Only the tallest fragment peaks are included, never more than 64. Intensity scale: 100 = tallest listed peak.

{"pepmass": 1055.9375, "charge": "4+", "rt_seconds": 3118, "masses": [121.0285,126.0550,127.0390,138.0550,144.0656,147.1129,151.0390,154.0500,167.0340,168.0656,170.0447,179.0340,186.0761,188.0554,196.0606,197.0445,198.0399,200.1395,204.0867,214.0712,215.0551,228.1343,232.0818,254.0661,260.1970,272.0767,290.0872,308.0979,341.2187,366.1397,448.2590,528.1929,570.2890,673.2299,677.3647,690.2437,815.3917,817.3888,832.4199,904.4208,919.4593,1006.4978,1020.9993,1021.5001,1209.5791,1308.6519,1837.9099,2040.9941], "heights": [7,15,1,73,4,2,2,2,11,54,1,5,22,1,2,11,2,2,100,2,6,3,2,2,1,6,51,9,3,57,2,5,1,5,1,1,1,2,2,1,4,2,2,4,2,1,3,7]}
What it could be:
1. NLINDYVSNQTQGMIK plus an N-glycan near 2383 Da; its composition is open	90%
Precursor neutral mass: 4219.721 Da
Matched peaks:
mz,ion
138.0550,oxonium HexNAc fragment
144.0656,oxonium HexNAc fragment
147.1129,y1
168.0656,oxonium HexNAc-2H2O
186.0761,oxonium HexNAc-H2O
200.1395,a2
204.0867,oxonium HexNAc
228.1343,b2
260.1970,y2
290.0872,oxonium NeuGc-H2O
308.0979,oxonium NeuGc
341.2187,b3
366.1397,oxonium HexHexNAc
448.2590,y4
528.1929,oxonium Hex2HexNAc
570.2890,b5
677.3647,y6
815.3917,b7-NH3
832.4199,b7
919.4593,b8
1006.4978,y9
1020.9993,Y1^2
1021.5001,Y1^2 iso1
1837.9099,Y0
2040.9941,Y1

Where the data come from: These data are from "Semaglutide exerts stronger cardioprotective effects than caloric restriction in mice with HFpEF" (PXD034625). The biological source of the sample is Mus musculus. Recorded for this sample: material: blood plasma. The digest was prepared with trypsin. Peptide fragmentation: HCD.